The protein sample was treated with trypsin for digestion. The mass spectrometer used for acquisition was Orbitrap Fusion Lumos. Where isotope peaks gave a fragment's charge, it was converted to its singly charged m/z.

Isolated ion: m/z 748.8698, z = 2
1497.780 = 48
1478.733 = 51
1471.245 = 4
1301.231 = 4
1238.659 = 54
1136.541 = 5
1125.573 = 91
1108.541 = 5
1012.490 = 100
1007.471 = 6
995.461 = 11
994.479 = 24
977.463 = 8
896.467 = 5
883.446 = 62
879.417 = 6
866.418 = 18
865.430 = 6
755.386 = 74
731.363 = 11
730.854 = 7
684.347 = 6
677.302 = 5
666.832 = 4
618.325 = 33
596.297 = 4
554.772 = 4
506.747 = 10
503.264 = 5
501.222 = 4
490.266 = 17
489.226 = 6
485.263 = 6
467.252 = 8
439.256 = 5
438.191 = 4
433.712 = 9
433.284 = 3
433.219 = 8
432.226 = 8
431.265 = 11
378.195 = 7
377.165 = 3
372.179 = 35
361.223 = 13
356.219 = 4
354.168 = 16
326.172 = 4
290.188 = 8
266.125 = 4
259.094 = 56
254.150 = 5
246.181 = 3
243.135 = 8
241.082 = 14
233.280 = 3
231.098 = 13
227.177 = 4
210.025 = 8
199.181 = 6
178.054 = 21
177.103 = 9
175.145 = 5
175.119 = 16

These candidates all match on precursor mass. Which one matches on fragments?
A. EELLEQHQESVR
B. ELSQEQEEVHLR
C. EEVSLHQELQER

Select A (EELLEQHQESVR). Counting the matched b and y ions gives 18 for A, 3 for B and 5 for C.

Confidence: almost certain
What each peak is:
- 1012.490: y8
- 1125.573: y9
- 755.386: y6
- 883.446: y7
- 259.094: b2
- 1238.659: y10
- 372.179: b3
- 618.325: y5
- 994.479: y8-H2O
- 866.418: y7-NH3
- 490.266: y4
- 175.119: y1
- 354.168: b3-H2O
- 241.082: b2-H2O
- 361.223: y3
- 231.098: a2
- 995.461: y8-NH3
- 506.747: y8++
- 433.712: y7-NH3++
- 433.219: y7-H2O++
- 467.252: b4-H2O
- 243.135: internal-EL
- 378.195: y6++
- 485.263: b4
- 879.417: b7
- 199.181: internal-LL-CO
- 865.430: y7-H2O
- 684.347: y11++
- 1007.471: b8
- 1108.541: y9-NH3
- 1136.541: b9
- 554.772: y9-NH3++
- 227.177: internal-LL
- 356.219: internal-ELL
- 596.297: b5-H2O
- 266.125: internal-QH